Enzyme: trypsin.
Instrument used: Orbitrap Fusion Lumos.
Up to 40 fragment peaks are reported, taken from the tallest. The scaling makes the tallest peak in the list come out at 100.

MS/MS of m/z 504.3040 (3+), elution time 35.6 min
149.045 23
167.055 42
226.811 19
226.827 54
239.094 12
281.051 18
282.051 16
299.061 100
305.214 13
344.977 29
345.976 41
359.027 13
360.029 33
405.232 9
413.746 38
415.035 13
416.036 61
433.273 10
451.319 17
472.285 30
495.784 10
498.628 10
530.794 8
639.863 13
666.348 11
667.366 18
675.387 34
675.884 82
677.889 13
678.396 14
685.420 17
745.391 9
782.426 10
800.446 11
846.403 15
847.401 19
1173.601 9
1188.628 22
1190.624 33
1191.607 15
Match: [TMTpro]-RHIDAYK[TMTpro]
Conf.: probable
Monoisotopic mass: 1509.8913 Da; Error: -0.7 ppm; Backbone bonds with an ion: 3 of 6; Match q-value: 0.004
Identified fragments:
| m/z | ion |
|---|---|
| 413.746 | b(4)^2+ |
| 451.319 | y(1) |
| 685.420 | y(3) |
| 305.214 | whole tag |
| 800.446 | y(4) |
| 498.628 | prec-17^3+ |
| 405.232 | b(4)-17^2+ |
| 530.794 | b(6)^2+ |